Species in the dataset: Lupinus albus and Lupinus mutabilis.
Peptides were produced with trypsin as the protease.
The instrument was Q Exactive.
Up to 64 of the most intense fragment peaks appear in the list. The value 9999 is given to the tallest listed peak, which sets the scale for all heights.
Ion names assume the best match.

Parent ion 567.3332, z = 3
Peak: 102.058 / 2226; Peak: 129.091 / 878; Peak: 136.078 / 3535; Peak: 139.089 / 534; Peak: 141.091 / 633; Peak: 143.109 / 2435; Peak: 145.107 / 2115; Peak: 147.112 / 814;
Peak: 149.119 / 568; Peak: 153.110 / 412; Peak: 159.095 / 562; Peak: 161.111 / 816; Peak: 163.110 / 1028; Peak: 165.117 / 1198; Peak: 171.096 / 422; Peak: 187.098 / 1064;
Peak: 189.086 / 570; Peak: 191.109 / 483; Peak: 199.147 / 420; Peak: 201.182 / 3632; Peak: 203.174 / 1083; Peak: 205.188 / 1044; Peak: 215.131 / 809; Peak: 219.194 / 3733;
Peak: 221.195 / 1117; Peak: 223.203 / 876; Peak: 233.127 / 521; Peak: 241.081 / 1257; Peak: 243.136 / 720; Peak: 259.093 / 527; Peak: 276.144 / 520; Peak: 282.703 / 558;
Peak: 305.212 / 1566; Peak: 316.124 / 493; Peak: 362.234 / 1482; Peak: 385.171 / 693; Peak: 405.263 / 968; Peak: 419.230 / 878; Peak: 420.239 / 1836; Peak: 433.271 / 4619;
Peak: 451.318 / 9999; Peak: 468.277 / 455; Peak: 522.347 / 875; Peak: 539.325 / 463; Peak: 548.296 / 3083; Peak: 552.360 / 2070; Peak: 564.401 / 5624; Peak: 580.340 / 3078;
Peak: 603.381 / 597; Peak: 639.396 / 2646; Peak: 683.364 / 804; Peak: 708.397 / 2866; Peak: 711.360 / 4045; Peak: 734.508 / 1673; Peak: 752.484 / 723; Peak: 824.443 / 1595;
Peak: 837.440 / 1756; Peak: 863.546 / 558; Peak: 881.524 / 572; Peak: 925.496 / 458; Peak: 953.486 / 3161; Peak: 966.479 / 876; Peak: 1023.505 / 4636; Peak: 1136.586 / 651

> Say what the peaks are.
{"451.318": "y1", "564.401": "y2", "1023.505": "b7", "433.271": "b2", "580.340": "b3", "708.397": "b4", "837.440": "b5", "734.508": "y4", "305.212": "whole tag", "362.234": "b1", "966.479": "b6", "1136.586": "b8", "863.546": "y5", "282.703": "y2 2+"}

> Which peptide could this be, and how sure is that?
1) (+304.21)-GAFQEEGIIK(+304.21), 0.99

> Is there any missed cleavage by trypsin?
No, none.

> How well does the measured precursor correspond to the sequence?
Error +0.7 ppm vs. calculated m/z 567.3328.

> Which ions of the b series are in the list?
b1, b2, b3, b4, b5, b6, b7 and b8.

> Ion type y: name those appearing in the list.
y1, y2, y4 and y5.